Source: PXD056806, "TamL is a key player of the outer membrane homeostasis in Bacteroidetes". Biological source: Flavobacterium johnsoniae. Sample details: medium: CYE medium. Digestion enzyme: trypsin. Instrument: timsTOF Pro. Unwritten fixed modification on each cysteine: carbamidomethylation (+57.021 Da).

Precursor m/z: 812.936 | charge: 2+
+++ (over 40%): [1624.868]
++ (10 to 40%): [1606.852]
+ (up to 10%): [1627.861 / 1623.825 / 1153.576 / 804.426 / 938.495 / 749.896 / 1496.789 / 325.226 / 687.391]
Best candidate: KPVFSQSLESFTVR
ID confidence: 90%
Molecular formula: C74H117N19O22
Calculated monoisotopic mass: 1623.8621 Da
Matched intensity: 10%
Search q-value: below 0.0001
Protein: Histidine kinase (SAMN05444388_104356, A0A1M5MYL3)
Location: 347-360
Organism: Flavobacterium johnsoniae
Neutral mass: 1623.857 Da
Residues the ladder does not order: P2-V3, S5-Q6, S7-R14
Marked peaks: b3 at 325.226, b6 at 687.391, p-17^2+ at 804.426, y8 at 938.495, y10 at 1153.576, y13 at 1496.789